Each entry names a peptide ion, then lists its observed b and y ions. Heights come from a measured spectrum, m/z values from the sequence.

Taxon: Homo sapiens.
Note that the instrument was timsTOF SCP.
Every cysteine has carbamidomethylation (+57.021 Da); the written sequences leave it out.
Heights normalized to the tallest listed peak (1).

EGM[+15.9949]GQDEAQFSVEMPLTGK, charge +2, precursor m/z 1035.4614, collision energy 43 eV
(1108.5707; 0.41) (y10)
(962.3520; 0.83) (b9)
(763.2563; 0.75) (b7)
(519.1868; 0.43) (b5)
(515.3188; 1.00) (y5)

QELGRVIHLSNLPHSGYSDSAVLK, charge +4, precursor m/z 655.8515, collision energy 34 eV
(1026.5103; 0.26) (y10)
(951.5027; 0.46) (b17^2+)
(939.4782; 0.04) (y9)
(933.5265; 0.22) (b8)
(912.9656; 0.41) (y17^2+)
(796.4676; 0.68) (b7)
(744.3781; 0.46) (y14^2+)
(683.3835; 0.34) (b6)
(680.8884; 1.00) (b12^2+)
(630.8146; 0.34) (y12^2+)
(624.3464; 0.56) (b11^2+)
(582.2882; 0.47) (y11^2+)
(523.8089; 0.45) (b9^2+)
(517.3344; 0.35) (y5)

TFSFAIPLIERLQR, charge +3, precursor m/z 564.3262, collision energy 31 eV
(1024.6262; 0.16) (y8)
(721.9276; 0.63) (y12^2+)
(678.4115; 0.40) (y11^2+)
(604.8773; 0.56) (y10^2+)
(572.3627; 0.28) (y4)
(569.3588; 1.00) (y9^2+)
(512.8167; 0.48) (y8^2+)
(464.2903; 0.48) (y7^2+)
(416.2616; 0.26) (y3)
(407.7483; 0.43) (y6^2+)
(351.2063; 0.43) (y5^2+)
(336.1554; 0.32) (b3)
(249.1234; 0.19) (b2)

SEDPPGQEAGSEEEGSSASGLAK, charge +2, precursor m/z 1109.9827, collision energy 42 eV
(1308.5914; 0.65) (y14)
(1035.4952; 0.20) (y11)
(911.3741; 0.86) (b9)
(840.3370; 0.54) (b8)
(711.2944; 0.78) (b7)
(583.2358; 0.67) (b6)
(429.1616; 1.00) (b4)
(388.2554; 0.71) (y4)

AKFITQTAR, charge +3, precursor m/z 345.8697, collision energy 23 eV
(836.4625; 0.40) (y7)
(689.3981; 0.27) (b6)
(689.3940; 0.69) (y6)
(475.2623; 0.61) (y4)
(431.2451; 0.50) (b8^2+)
(418.7349; 0.67) (y7^2+)
(347.2078; 0.55) (b3)
(347.2037; 0.45) (y3)
(345.2027; 0.58) (b6^2+)
(345.2007; 1.00) (y6^2+)

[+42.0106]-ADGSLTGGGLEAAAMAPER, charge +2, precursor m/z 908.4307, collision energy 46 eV
(1330.6420; 0.25) (y14)
(1229.5942; 0.36) (y13)
(945.4459; 0.39) (y9)
(871.4156; 0.41) (b10)
(816.4033; 0.64) (y8)
(745.3661; 0.91) (y7)
(674.3290; 0.68) (y6)
(603.2919; 0.75) (y5)
(587.2672; 1.00) (b6)
(472.2514; 0.45) (y4)
(401.2143; 0.47) (y3)
(373.1354; 0.58) (b4)
(286.1034; 0.19) (b3)

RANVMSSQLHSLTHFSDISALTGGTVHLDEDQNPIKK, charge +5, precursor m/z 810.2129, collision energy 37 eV
(1086.5426; 0.50) (y9)
(1013.0022; 0.99) (b18^2+)
(1012.0264; 0.46) (y19^2+)
(987.5040; 0.42) (b9)
(971.5156; 0.47) (y8)
(956.4601; 0.63) (b17^2+)
(932.9918; 0.59) (y17^2+)
(898.9467; 0.75) (b16^2+)
(876.4498; 0.56) (y16^2+)
(825.9259; 0.76) (y15^2+)
(768.9045; 0.61) (y13^2+)
(727.4461; 0.24) (y6)
(713.3670; 0.07) (b13^2+)
(562.7851; 1.00) (b10^2+)

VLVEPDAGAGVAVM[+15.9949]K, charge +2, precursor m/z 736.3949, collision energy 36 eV
(1160.5616; 0.04) (y12)
(1079.5731; 0.13) (b12)
(1031.5190; 0.35) (y11)
(934.4662; 0.36) (y10)
(819.4393; 0.44) (y9)
(781.4091; 0.26) (b8)
(748.4022; 0.35) (y8)
(724.3876; 0.30) (b7)
(653.3505; 0.25) (b6)
(620.3436; 0.55) (y6)
(563.3221; 0.67) (y5)
(538.3235; 0.28) (b5)
(464.2537; 0.29) (y4)
(441.2708; 1.00) (b4)
(312.2282; 0.53) (b3)
(294.1482; 0.34) (y2)
(213.1598; 0.38) (b2)

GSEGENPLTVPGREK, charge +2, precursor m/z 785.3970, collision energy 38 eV
(1296.6907; 0.42) (y12)
(996.5837; 0.24) (y9)
(984.4633; 0.44) (b10)
(899.5309; 0.29) (y8)
(885.3948; 0.33) (b9)
(786.4468; 0.46) (y7)
(784.3472; 0.44) (b8)
(685.3992; 0.56) (y6)
(586.3307; 1.00) (y5)
(574.2103; 0.41) (b6)
(489.2780; 0.44) (y4)
(460.1674; 0.50) (b5)
(331.1248; 0.51) (b4)
(274.1034; 0.93) (b3)

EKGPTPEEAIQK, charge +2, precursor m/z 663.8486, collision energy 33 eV
(1069.5524; 0.74) (y10)
(1052.5259; 0.59) (b10)
(1012.5309; 0.46) (y9)
(939.4418; 0.25) (b9)
(915.4782; 0.43) (y8)
(814.4305; 0.82) (y7)
(717.3777; 0.95) (y6)
(588.3351; 0.56) (y5)
(513.2667; 0.78) (b5)
(459.2926; 0.52) (y4)
(412.2191; 0.65) (b4)
(388.2554; 1.00) (y3)
(315.1663; 0.74) (b3)

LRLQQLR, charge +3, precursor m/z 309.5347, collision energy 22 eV
(544.3202; 0.74) (y4)
(511.3351; 0.53) (b4)
(416.2616; 0.79) (y3)
(407.2563; 1.00) (y6^2+)
(376.7425; 0.86) (b6^2+)
(288.2030; 0.97) (y2)
(270.1924; 0.60) (b2)